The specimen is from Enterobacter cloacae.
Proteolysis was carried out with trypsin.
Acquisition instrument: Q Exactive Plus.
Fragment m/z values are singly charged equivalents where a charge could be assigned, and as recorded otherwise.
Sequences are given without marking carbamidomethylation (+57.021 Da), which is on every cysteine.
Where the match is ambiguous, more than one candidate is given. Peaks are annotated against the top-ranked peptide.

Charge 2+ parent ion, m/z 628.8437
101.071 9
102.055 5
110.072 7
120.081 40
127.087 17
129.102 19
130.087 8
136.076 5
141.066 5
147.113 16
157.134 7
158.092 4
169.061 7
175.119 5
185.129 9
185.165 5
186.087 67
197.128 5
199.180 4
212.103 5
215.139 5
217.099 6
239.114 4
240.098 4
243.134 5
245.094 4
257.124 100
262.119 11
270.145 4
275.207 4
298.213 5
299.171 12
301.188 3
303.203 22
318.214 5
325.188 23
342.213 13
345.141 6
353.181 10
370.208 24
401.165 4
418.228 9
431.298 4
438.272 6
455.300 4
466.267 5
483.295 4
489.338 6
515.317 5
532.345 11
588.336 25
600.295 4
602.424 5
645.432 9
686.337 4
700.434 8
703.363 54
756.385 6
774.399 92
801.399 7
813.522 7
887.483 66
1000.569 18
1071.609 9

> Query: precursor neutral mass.
A neutral mass of 1255.673 Da follows from (m/z − 1.00728) × 2.

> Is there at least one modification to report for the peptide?
Yes, report deamidation on N7.

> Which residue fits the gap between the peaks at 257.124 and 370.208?
The gap is 113.084, which matches leucine or isoleucine (L/I), residue mass 113.084.

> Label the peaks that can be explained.
- 147.113: y1
- 303.203: y3
- 418.228: y4
- 588.336: y6
- 703.363: y7
- 774.399: y8
- 887.483: y9
- 1000.569: y10
- 1071.609: y11
- 186.087: b2
- 257.124: b3
- 370.208: b4
- 483.295: b5
- 129.102: y1-18
- 130.087: y1-17
- 686.337: y7-17
- 756.385: y8-18
- 169.061: b2-17
- 239.114: b3-18
- 240.098: b3-17
- 353.181: b4-17
- 466.267: b5-17
- 158.092: a2
- 342.213: a4
- 455.300: a5
- 157.134: int(AL-28)
- 185.129: int(AL)
- 298.213: int(ALL)
- 299.171: int(NAL)
- 401.165: int(N(deam)GLD)

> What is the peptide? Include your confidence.
ANALLAN(deam)GLDGVK
Certainty: 99%